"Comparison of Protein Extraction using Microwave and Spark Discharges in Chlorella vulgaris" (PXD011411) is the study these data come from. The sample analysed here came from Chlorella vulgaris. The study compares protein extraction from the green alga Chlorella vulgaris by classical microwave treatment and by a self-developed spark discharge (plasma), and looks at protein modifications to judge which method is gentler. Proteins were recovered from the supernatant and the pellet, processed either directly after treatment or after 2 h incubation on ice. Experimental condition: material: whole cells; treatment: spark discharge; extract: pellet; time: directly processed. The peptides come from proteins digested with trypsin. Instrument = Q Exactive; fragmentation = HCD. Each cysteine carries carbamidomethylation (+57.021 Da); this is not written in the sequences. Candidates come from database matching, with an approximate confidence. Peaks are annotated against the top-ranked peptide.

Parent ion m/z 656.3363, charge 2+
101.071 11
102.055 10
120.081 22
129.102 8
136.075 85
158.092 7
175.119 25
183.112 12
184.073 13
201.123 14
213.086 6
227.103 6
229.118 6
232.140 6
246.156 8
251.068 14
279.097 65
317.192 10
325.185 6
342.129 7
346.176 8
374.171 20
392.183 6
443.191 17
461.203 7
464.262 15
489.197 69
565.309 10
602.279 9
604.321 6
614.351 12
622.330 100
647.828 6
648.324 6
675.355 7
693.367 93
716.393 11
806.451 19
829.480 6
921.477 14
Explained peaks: [(101.071, "a1"), (120.081, "imm. F"), (136.075, "imm. Y"), (158.092, "y1-NH3"), (175.119, "y1"), (201.123, "int. DL-CO"), (229.118, "int. DL"), (246.156, "y2"), (279.097, "int. YD"), (317.192, "y3"), (374.171, "b3-NH3"), (392.183, "int. YDL"), (464.262, "y4"), (489.197, "b4-NH3"), (565.309, "y5"), (602.279, "b5-NH3"), (604.321, "y6-H2O"), (622.330, "y6"), (647.828, "parent-NH3^2+"), (648.324, "parent-NH3^2+ iso1"), (675.355, "y7-H2O"), (693.367, "y7"), (806.451, "y8"), (921.477, "y9")]
ID: QVYDLAGTFAAR
Posterior probability: 0.99
Mods: none
Molecular formula: C59H90N16O18
Precursor mass error: -2.9 ppm
Backbone bonds with an ion: 9 of 11
Protein's organism: Chlorella vulgaris